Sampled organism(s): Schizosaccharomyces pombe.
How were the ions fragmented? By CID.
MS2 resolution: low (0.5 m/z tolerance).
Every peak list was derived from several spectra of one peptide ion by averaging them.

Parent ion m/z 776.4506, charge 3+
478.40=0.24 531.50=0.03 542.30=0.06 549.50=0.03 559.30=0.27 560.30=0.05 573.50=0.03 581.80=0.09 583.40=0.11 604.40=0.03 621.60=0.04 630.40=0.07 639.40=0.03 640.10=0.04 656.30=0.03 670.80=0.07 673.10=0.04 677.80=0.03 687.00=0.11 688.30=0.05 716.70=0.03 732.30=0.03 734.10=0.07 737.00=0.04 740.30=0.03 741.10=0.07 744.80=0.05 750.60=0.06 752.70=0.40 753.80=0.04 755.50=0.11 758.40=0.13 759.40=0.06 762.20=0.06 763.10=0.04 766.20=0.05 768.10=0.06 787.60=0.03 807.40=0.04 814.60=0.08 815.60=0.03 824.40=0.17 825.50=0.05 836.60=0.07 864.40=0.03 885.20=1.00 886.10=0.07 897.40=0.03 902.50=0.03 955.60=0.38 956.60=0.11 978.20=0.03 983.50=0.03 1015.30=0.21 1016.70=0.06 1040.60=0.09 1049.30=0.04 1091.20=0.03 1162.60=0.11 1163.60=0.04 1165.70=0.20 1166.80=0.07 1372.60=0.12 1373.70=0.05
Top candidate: ANLPYPPAPQLPIPAVVDILTK, 0.90
Chemical formula: C111H179N25O29
Calculated monoisotopic mass: 2326.3301 Da
Backbone bonds with an ion: 10 of 21
Species: Schizosaccharomyces pombe
Stretches of unproven order: A1-L3, P4-Y5, P7-A8, P9-Q10, P12-I13, P14-A15, V16-L20
Labelled peaks: y7 at 787.60 | y9 +PA at 955.60 | y9 2+ at 478.40 | y11 +PI at 1165.70 | y11 2+ at 583.40 | y12 2+ +L at 640.10 | y14 2+ +PQ at 752.70 | y16 2+ +PA at 836.60 | y17 2+ +P at 885.20 | y19 2+ +PY at 1015.30 | b5 at 559.30 | b6 +P at 656.30 | b8 +PA at 824.40 | b11 +PQL at 1162.60 | b11 2+ at 581.80 | b13 +PI at 1372.60 | b13 2+ at 687.00 | b20 2+ at 1040.60 | b21 2+ +T at 1091.20 | b8-NH3 at 807.40 | b5 isotope at 560.30 | b8 isotope at 825.50 | y9 isotope at 956.60 | b11 isotope at 1163.60 | y11 isotope at 1166.80 | b13 isotope at 1373.70